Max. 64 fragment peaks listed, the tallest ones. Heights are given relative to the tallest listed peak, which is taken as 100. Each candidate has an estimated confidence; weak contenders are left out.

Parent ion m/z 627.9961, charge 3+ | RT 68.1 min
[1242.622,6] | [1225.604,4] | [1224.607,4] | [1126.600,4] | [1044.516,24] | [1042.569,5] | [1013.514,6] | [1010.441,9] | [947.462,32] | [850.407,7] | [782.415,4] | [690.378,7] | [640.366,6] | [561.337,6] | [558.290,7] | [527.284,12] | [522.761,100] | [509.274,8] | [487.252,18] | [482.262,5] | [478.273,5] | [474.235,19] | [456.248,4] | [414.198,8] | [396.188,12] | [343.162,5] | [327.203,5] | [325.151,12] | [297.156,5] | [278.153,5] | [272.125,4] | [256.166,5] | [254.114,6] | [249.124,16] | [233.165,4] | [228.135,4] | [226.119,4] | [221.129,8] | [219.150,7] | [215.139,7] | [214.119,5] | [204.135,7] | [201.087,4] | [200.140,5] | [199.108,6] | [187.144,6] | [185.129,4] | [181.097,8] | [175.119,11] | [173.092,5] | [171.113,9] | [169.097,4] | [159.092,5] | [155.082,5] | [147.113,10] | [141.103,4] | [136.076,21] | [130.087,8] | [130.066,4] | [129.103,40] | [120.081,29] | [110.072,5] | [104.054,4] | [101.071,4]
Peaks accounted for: 171.11 (int. PT-CO); 173.09 (a2); 175.12 (y1); 181.10 (int. PT-H2O); 185.13 (int. AL); 199.11 (int. PT); 201.09 (b2); 214.12 (int. AAA); 254.11 (b3-H2O); 256.17 (int. AAL); 272.13 (b3); 325.15 (b4-H2O); 327.20 (int. AAAL); 343.16 (b4); 396.19 (b5-H2O); 414.20 (b5); 474.24 (y8(2+)); 509.27 (b6-H2O); 522.76 (y9(2+)); 527.28 (b6); 561.34 (y5); 640.37 (b7); 690.38 (y6); 850.41 (y7); 947.46 (y8); 1044.52 (y9); 1224.61 (y11-H2O); 1225.60 (y11-H2O 13C); 1242.62 (y11)
Leading candidate: EAAAALLPTPPC[Carbamidomethyl]ESLVSR
Probability: 0.99
Formula: C81H136N22O27S | Calculated mass: 1880.9666 Da | Mass error: -0.1 ppm | Share of listed intensity explained: 54% | Protein's organism: Homo sapiens | Neutral mass: 1880.966 Da | Order taken from the database: E1-A2, P8-T9, S14-S17

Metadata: The sample comes from Homo sapiens. Experimental condition: material: kidney tissue; method: LC-MS/MS, Q Exactive HF. Digest: trypsin. These are HCD spectra.